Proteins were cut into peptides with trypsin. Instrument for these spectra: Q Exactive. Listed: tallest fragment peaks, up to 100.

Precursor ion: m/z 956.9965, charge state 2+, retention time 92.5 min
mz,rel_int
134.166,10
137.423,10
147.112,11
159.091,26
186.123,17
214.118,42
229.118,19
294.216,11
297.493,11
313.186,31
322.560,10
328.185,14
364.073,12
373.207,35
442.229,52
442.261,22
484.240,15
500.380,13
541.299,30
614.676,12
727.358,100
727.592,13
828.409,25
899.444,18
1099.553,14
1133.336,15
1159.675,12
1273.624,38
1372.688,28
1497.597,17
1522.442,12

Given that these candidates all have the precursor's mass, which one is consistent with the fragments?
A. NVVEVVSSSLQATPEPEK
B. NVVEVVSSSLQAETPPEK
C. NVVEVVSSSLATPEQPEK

Best fit: C

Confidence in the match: very high, 99%
Explained peaks: 147.112 is y1 | 186.123 is a2 | 214.118 is b2 | 229.118 is int. VE | 313.186 is b3 | 328.185 is int. VVE | 373.207 is y3 | 442.229 is b4 | 484.240 is y4-NH3 | 541.299 is b5 | 727.358 is y6 | 828.409 is y7 | 899.444 is y8 | 1099.553 is y10 | 1273.624 is y12 | 1372.688 is y13